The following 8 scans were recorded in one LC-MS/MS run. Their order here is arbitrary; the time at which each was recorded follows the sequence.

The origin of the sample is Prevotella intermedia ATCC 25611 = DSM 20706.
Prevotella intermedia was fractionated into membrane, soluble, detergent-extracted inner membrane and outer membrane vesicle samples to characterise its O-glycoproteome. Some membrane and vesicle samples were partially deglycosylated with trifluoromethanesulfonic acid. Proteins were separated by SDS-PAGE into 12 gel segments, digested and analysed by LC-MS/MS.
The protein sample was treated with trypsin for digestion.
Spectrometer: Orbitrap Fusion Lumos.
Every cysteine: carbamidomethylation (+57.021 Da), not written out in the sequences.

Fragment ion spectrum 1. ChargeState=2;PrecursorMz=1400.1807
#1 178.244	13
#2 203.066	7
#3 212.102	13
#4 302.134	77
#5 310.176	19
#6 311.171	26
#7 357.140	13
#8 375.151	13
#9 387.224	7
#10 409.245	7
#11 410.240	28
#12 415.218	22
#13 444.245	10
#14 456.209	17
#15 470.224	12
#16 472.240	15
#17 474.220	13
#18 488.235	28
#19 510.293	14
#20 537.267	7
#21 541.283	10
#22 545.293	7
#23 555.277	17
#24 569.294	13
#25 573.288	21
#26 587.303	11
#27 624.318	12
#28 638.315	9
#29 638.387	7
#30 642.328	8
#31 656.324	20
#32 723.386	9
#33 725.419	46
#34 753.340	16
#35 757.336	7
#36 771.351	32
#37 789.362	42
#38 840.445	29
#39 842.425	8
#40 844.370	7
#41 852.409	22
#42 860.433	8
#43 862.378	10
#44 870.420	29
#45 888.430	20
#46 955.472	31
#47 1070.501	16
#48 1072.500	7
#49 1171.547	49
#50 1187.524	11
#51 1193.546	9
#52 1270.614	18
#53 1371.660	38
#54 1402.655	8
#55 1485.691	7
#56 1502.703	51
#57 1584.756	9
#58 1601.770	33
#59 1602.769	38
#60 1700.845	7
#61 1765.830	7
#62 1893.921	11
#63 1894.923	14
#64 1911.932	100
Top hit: SDVLGTTDVPNVVMTVTDDDSKTVYK (prob. 99%)
Fragment assignments: 1911.932 is y17, 302.134 is b3, 1502.703 is y13, 1171.547 is y10, 725.419 is y6, 789.362 is b8, 1602.769 is y14 isotope, 1371.660 is y12, 1601.770 is y14, 771.351 is b8-18, 955.472 is y8, 840.445 is y7, 870.420 is b9-18, 410.240 is internal VPNV, 311.171 is internal VPN, 415.218 is b4, 573.288 is b6, 888.430 is b9, 656.324 is b7-18, 310.176 is y2, 1270.614 is y11, 555.277 is b6-18, 1070.501 is y9, 472.240 is b5, 1894.923 is y17-17, 510.293 is y4, 375.151 is internal GTTD, 212.102 is internal PN, 1893.921 is y17-18, 444.245 is a5, 541.283 is internal PNVVM, 1584.756 is y14-17, 642.328 is internal PNVVMT, 860.433 is a9, 545.293 is a6, 387.224 is a4, 1700.845 is y15, 409.245 is y3, 638.387 is y5, 203.066 is b2
Eluted at 47.9 min

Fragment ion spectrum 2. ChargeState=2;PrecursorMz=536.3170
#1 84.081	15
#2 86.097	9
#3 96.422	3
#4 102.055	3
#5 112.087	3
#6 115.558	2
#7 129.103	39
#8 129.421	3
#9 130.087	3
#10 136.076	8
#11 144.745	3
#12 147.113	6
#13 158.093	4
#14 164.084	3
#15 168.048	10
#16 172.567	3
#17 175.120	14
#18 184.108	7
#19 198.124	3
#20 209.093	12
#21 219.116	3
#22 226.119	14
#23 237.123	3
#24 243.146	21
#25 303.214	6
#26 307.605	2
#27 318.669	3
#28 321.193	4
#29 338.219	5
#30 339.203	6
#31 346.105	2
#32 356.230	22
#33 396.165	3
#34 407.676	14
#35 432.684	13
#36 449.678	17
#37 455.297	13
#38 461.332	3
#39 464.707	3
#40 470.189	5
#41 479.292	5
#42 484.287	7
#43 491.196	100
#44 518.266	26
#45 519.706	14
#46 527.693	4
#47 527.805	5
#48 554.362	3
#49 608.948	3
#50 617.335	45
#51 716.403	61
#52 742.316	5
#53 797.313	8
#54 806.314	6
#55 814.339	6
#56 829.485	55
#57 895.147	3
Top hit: NKLVVGSQAR (prob. 99%)
Fragment assignments: 716.403 is y7, 829.485 is y8, 617.335 is y6, 518.266 is y5, 356.230 is b3, 243.146 is b2, 84.081 is K-17 immonium, 175.120 is y1, 226.119 is b2-17, 455.297 is b4, 86.097 is L/I immonium, 339.203 is b3-17, 527.805 is precursor-17^2+, 479.292 is y9^2+, 338.219 is b3-18, 158.093 is y1-17, 112.087 is R-17 immonium, 554.362 is b5
Eluted at 20.7 min

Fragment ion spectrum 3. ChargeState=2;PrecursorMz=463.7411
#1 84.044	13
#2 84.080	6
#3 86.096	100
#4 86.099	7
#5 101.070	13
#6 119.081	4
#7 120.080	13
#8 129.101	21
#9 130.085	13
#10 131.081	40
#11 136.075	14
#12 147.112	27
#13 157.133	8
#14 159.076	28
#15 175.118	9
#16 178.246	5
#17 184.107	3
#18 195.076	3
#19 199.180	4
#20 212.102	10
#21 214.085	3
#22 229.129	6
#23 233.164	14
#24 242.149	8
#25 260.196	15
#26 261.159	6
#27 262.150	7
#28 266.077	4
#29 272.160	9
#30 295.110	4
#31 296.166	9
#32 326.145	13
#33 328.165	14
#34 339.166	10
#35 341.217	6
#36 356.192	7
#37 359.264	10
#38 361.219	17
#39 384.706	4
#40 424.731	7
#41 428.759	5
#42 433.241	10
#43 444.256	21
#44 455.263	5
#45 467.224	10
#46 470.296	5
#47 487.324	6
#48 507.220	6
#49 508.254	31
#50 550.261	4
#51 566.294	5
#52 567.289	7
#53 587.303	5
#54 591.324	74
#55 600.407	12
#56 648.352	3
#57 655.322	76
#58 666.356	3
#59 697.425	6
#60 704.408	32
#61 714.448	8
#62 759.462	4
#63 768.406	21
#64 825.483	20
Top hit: SAIFM(ox)VSR (prob. 99%)
Fragment assignments: 86.096 is L/I immonium, 655.322 is y5, 591.324 is y5-64, 131.081 is a2, 704.408 is y6-64, 508.254 is y4, 159.076 is b2, 444.256 is y4-64, 768.406 is y6, 361.219 is y3, 328.165 is y5^2+, 233.164 is internal IF-28, 120.080 is F immonium, 272.160 is b3, 175.118 is y1, 296.166 is y5-64^2+, 262.150 is y2, 261.159 is internal IF, 384.706 is y6^2+, 295.110 is internal FM(ox)
Eluted at 31.5 min

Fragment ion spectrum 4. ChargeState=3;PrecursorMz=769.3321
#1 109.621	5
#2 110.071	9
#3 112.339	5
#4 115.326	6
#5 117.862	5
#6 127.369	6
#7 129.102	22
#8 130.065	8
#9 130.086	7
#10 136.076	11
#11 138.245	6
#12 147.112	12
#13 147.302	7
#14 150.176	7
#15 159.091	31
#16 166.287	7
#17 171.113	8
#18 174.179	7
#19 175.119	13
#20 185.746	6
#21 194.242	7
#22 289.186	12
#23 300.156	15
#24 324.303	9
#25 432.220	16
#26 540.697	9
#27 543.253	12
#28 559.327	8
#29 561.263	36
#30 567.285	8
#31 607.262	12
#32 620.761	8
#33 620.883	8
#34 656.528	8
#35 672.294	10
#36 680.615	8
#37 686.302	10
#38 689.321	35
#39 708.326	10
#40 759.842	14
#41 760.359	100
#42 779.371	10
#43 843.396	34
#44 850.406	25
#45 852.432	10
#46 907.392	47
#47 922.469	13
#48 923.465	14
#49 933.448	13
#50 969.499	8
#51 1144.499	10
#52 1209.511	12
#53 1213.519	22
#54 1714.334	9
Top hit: IGEVHDGAATM(ox)DWM(ox)AQEQER (prob. 99%)
Fragment assignments: 760.359 is y6, 907.392 is y7, 561.263 is y4, 689.321 is y5, 843.396 is y7-64, 159.091 is W immonium, 850.406 is b9, 1213.519 is b12, 432.220 is y3, 300.156 is b3, 933.448 is b10-18, 175.119 is y1, 607.262 is b12^2+, 543.253 is y4-18, 672.294 is y5-17, 1144.499 is y9-64, 708.326 is b7, 779.371 is b8, 110.071 is H immonium, 171.113 is b2
Eluted at 29.3 min

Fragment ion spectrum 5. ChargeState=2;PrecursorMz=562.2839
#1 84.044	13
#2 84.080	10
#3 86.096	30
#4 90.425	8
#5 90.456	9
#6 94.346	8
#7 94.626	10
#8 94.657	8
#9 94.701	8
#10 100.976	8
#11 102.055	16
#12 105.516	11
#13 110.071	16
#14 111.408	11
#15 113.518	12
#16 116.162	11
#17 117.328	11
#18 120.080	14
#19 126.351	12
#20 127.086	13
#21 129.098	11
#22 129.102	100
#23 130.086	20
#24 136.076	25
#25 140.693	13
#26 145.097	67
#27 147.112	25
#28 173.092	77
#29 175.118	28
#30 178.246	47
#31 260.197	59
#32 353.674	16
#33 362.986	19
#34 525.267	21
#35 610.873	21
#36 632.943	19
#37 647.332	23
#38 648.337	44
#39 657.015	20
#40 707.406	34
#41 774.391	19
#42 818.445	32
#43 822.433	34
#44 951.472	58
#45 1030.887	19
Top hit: TAEDFGKDIK (prob. 99%)
Fragment assignments: 129.102 is y1-18, 173.092 is b2, 145.097 is a2, 260.197 is y2, 951.472 is y8, 707.406 is y6, 822.433 is y7, 86.096 is L/I immonium, 147.112 is y1, 130.086 is y1-17, 102.055 is E immonium, 120.080 is F immonium, 84.044 is E-18 immonium, 84.080 is K-17 immonium
Eluted at 24.5 min

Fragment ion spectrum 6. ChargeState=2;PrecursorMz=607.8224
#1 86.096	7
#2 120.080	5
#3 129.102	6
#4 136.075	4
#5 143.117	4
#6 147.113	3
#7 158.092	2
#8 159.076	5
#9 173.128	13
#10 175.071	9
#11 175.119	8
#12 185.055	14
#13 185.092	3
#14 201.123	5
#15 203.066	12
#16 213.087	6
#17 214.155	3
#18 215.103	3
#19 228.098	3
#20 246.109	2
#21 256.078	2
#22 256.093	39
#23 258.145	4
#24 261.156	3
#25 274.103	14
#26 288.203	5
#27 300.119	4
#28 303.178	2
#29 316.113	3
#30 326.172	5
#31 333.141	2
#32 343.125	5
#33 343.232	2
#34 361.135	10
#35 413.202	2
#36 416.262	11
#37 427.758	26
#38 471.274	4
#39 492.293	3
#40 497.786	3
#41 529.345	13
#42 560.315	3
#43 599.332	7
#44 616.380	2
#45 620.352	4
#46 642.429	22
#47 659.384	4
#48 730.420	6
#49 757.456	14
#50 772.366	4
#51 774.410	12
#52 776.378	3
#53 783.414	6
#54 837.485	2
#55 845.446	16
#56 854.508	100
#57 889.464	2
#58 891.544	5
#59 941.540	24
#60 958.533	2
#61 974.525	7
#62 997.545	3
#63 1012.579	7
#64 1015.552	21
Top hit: DSASPDLLQIR (prob. 99%)
Fragment assignments: 854.508 is y7, 256.093 is b3-18, 427.758 is y7^2+, 941.540 is y8, 642.429 is y5, 274.103 is b3, 757.456 is y6, 185.055 is b2-18, 529.345 is y4, 203.066 is b2, 416.262 is y3, 361.135 is b4, 175.071 is a2, 175.119 is y1, 1012.579 is y9, 86.096 is L/I immonium, 213.087 is internal PD, 288.203 is y2, 343.125 is b4-18, 326.172 is internal PDL, 159.076 is internal SA, 300.119 is internal SPD, 471.274 is y8^2+, 185.092 is internal SP, 497.786 is y9-18^2+, 413.202 is internal SPDL, 158.092 is y1-17, 246.109 is a3, 837.485 is y7-17, 333.141 is a4
Probably co-isolated: SLGIDNSLLGAR, charge 2, m/z 608.34; its peaks: 201.123 is b2, 258.145 is b3, 303.178 is y3, 616.380 is y6, 730.420 is y7, 845.446 is y8, 958.533 is y9, 1015.552 is y10
Eluted at 42.4 min

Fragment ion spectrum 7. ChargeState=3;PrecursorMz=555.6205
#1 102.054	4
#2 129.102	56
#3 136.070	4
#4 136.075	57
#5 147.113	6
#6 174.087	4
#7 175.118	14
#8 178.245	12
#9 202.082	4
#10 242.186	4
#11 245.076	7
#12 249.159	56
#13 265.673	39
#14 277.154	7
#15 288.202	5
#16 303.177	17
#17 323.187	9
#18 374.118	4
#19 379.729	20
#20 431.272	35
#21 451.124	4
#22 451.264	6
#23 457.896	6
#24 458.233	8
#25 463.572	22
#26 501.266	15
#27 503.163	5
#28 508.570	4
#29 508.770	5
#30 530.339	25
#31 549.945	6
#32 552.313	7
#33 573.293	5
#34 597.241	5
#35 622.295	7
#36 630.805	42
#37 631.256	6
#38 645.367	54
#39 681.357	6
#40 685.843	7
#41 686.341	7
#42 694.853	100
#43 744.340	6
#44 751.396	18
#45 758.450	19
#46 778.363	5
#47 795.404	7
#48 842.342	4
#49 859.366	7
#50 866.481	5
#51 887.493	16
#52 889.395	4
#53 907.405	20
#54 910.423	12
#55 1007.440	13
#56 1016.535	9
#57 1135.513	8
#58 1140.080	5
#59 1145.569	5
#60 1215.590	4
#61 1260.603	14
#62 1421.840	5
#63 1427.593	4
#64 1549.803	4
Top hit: YLKDEEEIDVKQR (prob. 99%)
Fragment assignments: 694.853 is y11^2+, 136.075 is Y immonium, 249.159 is a2, 645.367 is y5, 630.805 is y10^2+, 265.673 is y4^2+, 431.272 is y3, 530.339 is y4, 463.572 is y11^3+, 907.405 is b7, 379.729 is y6^2+, 758.450 is y6, 751.396 is y12^2+, 303.177 is y2, 887.493 is y7, 501.266 is y12^3+, 175.118 is y1, 1260.603 is y10, 1016.535 is y8, 323.187 is y5^2+, 1135.513 is b9, 686.341 is y11-17^2+, 277.154 is b2, 245.076 is internal DE, 685.843 is y11-18^2+, 622.295 is y10-17^2+, 549.945 is precursor-17^3+, 508.770 is y8^2+, 1145.569 is y9, 503.163 is internal DEEE, 778.363 is b6, 573.293 is y9^2+, 102.054 is E immonium, 374.118 is internal DEE, 242.186 is internal LK, 889.395 is b7-18
Probably co-isolated: NSDNETYLR, charge 2, m/z 556.25; its peaks: 202.082 is b2, 288.202 is y2, 451.264 is y3, 552.313 is y4, 681.357 is y5, 910.423 is y7
Eluted at 24.6 min

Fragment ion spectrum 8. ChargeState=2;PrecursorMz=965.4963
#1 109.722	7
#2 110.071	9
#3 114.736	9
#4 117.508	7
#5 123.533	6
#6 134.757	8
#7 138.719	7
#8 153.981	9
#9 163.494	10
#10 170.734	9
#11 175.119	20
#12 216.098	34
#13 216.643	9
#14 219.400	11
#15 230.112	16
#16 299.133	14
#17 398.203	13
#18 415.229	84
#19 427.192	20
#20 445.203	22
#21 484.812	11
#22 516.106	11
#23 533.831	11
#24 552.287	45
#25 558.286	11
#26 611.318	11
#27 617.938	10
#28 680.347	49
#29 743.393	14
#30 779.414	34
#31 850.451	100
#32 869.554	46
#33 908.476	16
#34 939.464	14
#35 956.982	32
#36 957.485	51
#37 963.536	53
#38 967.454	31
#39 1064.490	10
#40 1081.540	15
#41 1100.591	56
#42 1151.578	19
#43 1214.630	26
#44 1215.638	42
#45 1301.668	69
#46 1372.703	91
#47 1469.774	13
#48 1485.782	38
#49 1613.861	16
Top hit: NTTQLASNHIAIQHPER (prob. 99%)
Fragment assignments: 850.451 is y7, 1372.703 is y12, 1301.668 is y11, 1100.591 is y9, 963.536 is y8, 957.485 is precursor-17^2+ isotope, 1485.782 is y13, 779.414 is y6, 216.098 is b2, 956.982 is precursor-17^2+, 967.454 is b9, 1214.630 is y10, 445.203 is b4, 427.192 is b4-18, 175.119 is y1, 1151.578 is b11, 1613.861 is y14, 230.112 is internal TQ, 908.476 is y16^2+, 299.133 is b3-18, 743.393 is y13^2+, 939.464 is a9, 558.286 is b5, 611.318 is b6-18, 110.071 is H immonium
Eluted at 24.6 min